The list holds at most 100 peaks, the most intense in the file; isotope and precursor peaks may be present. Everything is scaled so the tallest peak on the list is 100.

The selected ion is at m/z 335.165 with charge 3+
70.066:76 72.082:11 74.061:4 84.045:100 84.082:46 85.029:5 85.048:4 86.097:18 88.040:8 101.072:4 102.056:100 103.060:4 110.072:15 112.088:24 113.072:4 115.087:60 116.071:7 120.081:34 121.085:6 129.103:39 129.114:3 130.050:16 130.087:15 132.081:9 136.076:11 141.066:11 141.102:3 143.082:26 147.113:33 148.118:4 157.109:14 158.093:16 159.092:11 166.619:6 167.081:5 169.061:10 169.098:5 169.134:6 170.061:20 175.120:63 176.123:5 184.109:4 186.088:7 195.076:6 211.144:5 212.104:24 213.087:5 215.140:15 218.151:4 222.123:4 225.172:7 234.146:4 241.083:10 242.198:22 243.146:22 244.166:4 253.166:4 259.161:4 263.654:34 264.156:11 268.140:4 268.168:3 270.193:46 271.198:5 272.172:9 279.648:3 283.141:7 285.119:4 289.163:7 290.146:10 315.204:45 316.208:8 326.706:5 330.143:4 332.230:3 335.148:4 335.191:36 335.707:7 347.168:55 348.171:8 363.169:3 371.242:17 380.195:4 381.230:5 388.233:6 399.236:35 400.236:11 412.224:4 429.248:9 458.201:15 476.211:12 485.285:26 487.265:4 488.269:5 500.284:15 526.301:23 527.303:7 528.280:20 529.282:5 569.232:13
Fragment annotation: y1 +R 175.120 | y2 +D 290.146 | y3 +G 347.168 | y4 +E 476.211 | b2 +RL 270.193 | b3 +E 399.236 | b4 +E 528.280 | y1-18 157.109 | y1-17 158.093 | y3-17 330.143 | y4-18 458.201 | b2-17 253.166 | a1 129.114 | a2 242.198 | a3 371.242 | a4 500.284 | immonium E-18 84.045 | immonium L/I 86.097 | immonium D 88.040 | immonium E 102.056 | immonium R-17 112.088 | immonium E-18 iso1 85.048 | immonium E iso1 103.060 | y1 iso1 176.123 | b2 iso1 271.198 | y3 iso1 348.171 | b3 iso1 400.236 | b4 iso1 529.282
Candidates:
#1 RLEEEGDR	very strong
Modifications: none; Chemical formula: C39H66N14O17; Matched intensity: 41%; Bonds covered: 6 of 7; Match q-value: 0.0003; Source protein: Cullin-4A (CUL4A, Q13619); Taxon: Homo sapiens

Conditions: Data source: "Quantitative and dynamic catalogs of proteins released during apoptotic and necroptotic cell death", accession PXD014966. This sample is of Homo sapiens origin. Recorded for this sample: time: 7 h; method: label-free. Digestion of the proteins employed trypsin. MS2 fragmentation method: HCD.